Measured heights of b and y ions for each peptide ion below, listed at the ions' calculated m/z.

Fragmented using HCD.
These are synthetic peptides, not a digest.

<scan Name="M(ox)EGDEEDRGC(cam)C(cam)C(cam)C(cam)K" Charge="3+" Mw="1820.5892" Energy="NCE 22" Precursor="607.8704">
<m_z>277.085 334.107 422.632 449.134 500.683 558.196 578.176 622.717 627.205 687.239 744.752 773.263 837.784</m_z>
<RelativeIntensity>17 2 1 3 5 13 2 17 2 12 13 100 16</RelativeIntensity>
<annotation>"b2" "b3" "y6^2" "b4" "y7^2" "y8^2" "b5" "y9^2" "y4" "y10^2" "y11^2" "y12^2" "y13^2"</annotation>
</scan>

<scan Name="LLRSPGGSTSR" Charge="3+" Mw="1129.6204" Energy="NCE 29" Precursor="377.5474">
<m_z>175.119 182.103 225.619 227.175 235.658 262.151 284.184 312.695 331.167 341.206 363.199 374.683 383.277 450.231 452.733 470.309 507.252 509.275 564.274 624.383 661.326 681.404 748.358</m_z>
<RelativeIntensity>5 1 1 2 3 7 2 3 4 1 14 1 2 9 48 9 15 100 18 5 3 6 2</RelativeIntensity>
<annotation>"y1" "y3^2" "y4^2" "b2" "b4^2" "y2" "b5^2" "b6^2" "y7^2" "b7^2" "y3" "y8^2" "b3" "y4" "y9^2" "b4" "y5" "y10^2" "y6" "b6" "y7" "b7" "y8"</annotation>
</scan>

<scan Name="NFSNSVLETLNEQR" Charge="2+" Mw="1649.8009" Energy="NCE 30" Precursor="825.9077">
<m_z>175.119 262.119 303.178 349.151 432.220 463.194 546.263 550.226 649.294 651.836 659.347 695.352 760.395 762.378 889.437 1002.521 1101.590 1188.622 1302.665 1389.697</m_z>
<RelativeIntensity>17 51 17 15 10 3 22 9 5 2 19 3 45 6 55 100 25 22 20 29</RelativeIntensity>
<annotation>"y1" "b2" "y2" "b3" "y3" "b4" "y4" "b5" "b6" "y11^2" "y5" "y12^2" "y6" "b7" "y7" "y8" "y9" "y10" "y11" "y12"</annotation>
</scan>

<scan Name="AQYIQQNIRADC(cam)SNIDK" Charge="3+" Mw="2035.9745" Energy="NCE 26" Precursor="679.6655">
<m_z>147.113 200.103 262.140 363.166 375.224 476.250 489.267 539.751 558.301 596.293 653.314 717.344 736.329 781.373 837.915 846.410 919.447 922.393</m_z>
<RelativeIntensity>2 33 2 14 1 3 1 3 1 2 4 11 3 32 36 2 100 1</RelativeIntensity>
<annotation>"y1" "b2" "y2" "b3" "y3" "b4" "y4" "y9^2" "b9^2" "y10^2" "y11^2" "y12^2" "y6" "y13^2" "y14^2" "b7" "y15^2" "y8"</annotation>
</scan>

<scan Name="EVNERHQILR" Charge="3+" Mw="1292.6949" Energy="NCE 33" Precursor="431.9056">
<m_z>175.119 229.118 288.203 333.706 401.287 411.756 447.215 476.278 529.346 533.299 582.833 628.305 666.405 765.364</m_z>
<RelativeIntensity>25 2 12 5 15 16 1 17 19 100 20 2 13 1</RelativeIntensity>
<annotation>"y1" "b2" "y2" "y5^2" "y3" "y6^2" "b7^2" "y7^2" "y4" "y8^2" "y9^2" "b5" "y5" "b6"</annotation>
</scan>

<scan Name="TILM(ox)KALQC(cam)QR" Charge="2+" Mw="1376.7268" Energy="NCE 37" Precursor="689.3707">
<m_z>175.119 215.139 303.178 328.223 452.245 463.208 475.258 525.763 582.305 591.267 674.391 704.351 775.388 903.483 1050.518 1163.602</m_z>
<RelativeIntensity>16 72 7 22 18 18 4 11 8 29 2 53 100 68 9 7</RelativeIntensity>
<annotation>"y1" "b2" "y2" "b3" "y7^2" "y3" "b4" "y8^2" "y9^2" "y4" "b6" "y5" "y6" "y7" "y8" "y9"</annotation>
</scan>

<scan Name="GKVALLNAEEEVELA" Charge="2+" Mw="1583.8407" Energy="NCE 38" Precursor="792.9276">
<m_z>186.124 203.139 285.192 356.229 469.313 577.806 582.397 696.440 767.477 896.520 1025.563 1154.605 1253.674 1382.716</m_z>
<RelativeIntensity>44 100 16 31 56 5 54 18 19 23 36 77 17 15</RelativeIntensity>
<annotation>"b2" "y2" "b3" "b4" "b5" "b11^2" "b6" "b7" "b8" "b9" "b10" "b11" "b12" "b13"</annotation>
</scan>

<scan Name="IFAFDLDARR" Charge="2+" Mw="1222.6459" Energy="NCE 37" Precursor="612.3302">
<m_z>175.119 261.160 315.688 331.220 332.197 373.201 402.257 446.735 479.265 482.254 517.284 555.788 594.292 630.368 707.376 745.395 822.403 892.464 963.501 1049.542 1110.569</m_z>
<RelativeIntensity>81 100 77 3 31 8 45 19 1 40 8 68 5 17 1 8 1 8 12 5 4</RelativeIntensity>
<annotation>"y1" "b2" "y5^2" "y2" "b3" "y6^2" "y3" "y7^2" "b4" "y8^2" "y4" "y9^2" "b5" "y5" "b6" "y6" "b7" "y7" "y8" "b9" "y9"</annotation>
</scan>

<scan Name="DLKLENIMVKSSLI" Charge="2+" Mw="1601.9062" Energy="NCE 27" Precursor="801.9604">
<m_z>132.102 229.118 245.186 357.213 419.250 470.297 547.345 592.839 599.340 636.355 679.871 687.905 713.383 736.413 744.447 777.454 826.467 890.538 957.507 1004.581 1056.576 1133.623 1184.671 1246.708 1358.735</m_z>
<RelativeIntensity>11 14 28 28 9 55 95 6 48 24 60 100 21 89 72 73 62 23 29 36 79 46 16 53 8</RelativeIntensity>
<annotation>"y1" "b2" "y2" "b3" "y4" "b4" "y5" "b10^2" "b5" "b11^2" "b12^2" "y12^2" "b6" "b13^2" "y13^2" "y7" "b7" "y8" "b8" "y9" "b9" "y10" "b10" "y11" "b12"</annotation>
</scan>

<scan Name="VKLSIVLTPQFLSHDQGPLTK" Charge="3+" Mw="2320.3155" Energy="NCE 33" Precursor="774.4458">
<m_z>147.113 228.171 248.160 341.255 361.245 428.287 448.235 458.297 491.751 515.319 541.371 621.828 640.439 643.377 685.857 734.383 753.523 758.404 784.907 841.449 854.571 890.983 895.463 932.520 947.525 982.495 991.041 1047.583 1095.579 1242.648 1370.706 1467.759 1568.807 1681.891</m_z>
<RelativeIntensity>19 70 33 45 3 11 10 14 6 25 19 9 11 23 4 100 4 26 35 14 6 17 22 4 5 49 5 5 21 16 4 58 13 3</RelativeIntensity>
<annotation>"y1" "b2" "y2" "b3" "y3" "b4" "y8^2" "y4" "y9^2" "y5" "b5" "y11^2" "b6" "y6" "y12^2" "y13^2" "b7" "y7" "y14^2" "y15^2" "b8" "y16^2" "y8" "b17^2" "y17^2" "y9" "y18^2" "y19^2" "y10" "y11" "y12" "y13" "y14" "y15"</annotation>
</scan>

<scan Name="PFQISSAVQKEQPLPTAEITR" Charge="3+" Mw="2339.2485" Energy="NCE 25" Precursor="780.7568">
<m_z>175.119 245.128 276.167 373.187 394.219 450.761 486.271 499.287 518.293 543.801 563.317 573.303 589.330 608.322 627.838 660.335 672.351 690.378 691.886 720.878 731.372 755.915 777.420 787.431 805.449 825.946 830.441 840.968 876.470 884.484 900.515 928.000 958.499 976.510 984.542 997.568 1048.571 1086.594 1122.105 1125.626 1215.637 1254.669 1343.695 1510.822 1553.832</m_z>
<RelativeIntensity>4 44 3 100 28 1 34 22 3 1 5 13 3 16 2 4 52 7 11 10 7 10 28 94 17 1 10 11 1 19 5 49 7 11 32 54 27 1 7 8 3 7 7 1 1</RelativeIntensity>
<annotation>"y1" "b2" "y2" "b3" "y7^2" "y8^2" "b4" "y9^2" "y4" "b10^2" "y10^2" "b5" "y5" "b11^2" "y11^2" "b6" "b12^2" "y6" "y12^2" "b13^2" "b7" "y13^2" "b14^2" "y7" "y14^2" "b15^2" "b8" "y15^2" "b16^2" "y16^2" "y8" "y17^2" "b9" "b18^2" "y18^2" "y9" "y19^2" "b10" "y20^2" "y10" "b11" "y11" "b12" "y13" "b14"</annotation>
</scan>

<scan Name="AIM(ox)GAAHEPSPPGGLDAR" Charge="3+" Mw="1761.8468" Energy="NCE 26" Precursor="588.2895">
<m_z>185.128 246.156 332.164 343.185 391.711 483.754 491.227 539.753 616.805 652.323 668.318 685.363 687.842 716.352 782.416 789.870 869.448 966.500 981.446 1095.543</m_z>
<RelativeIntensity>22 26 11 7 71 6 8 5 4 16 4 100 4 34 22 65 3 20 32 3</RelativeIntensity>
<annotation>"b2" "y2" "b3" "y7^2" "y8^2" "y10^2" "b10^2" "b11^2" "y12^2" "y13^2" "b7" "y7" "y14^2" "y15^2" "y8" "y16^2" "y9" "y10" "b10" "y11"</annotation>
</scan>

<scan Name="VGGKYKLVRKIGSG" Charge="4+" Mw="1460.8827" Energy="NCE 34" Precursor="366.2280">
<m_z>157.097 163.071 220.093 333.177 358.724 374.233 377.245 414.940 415.266 416.931 435.938 454.945 461.272 479.314 560.846 617.373 624.893 653.404 716.441 829.525 957.620 1120.684</m_z>
<RelativeIntensity>3 32 6 1 4 2 2 10 22 13 35 77 6 55 100 11 12 3 30 59 9 3</RelativeIntensity>
<annotation>"b2" "y2" "y3" "y4" "y7^2" "y10^3" "b10^3" "b11^3" "y8^2" "y11^3" "y12^3" "y13^3" "y5" "y9^2" "y10^2" "y6" "y11^2" "y12^2" "y7" "y8" "y9" "y10"</annotation>
</scan>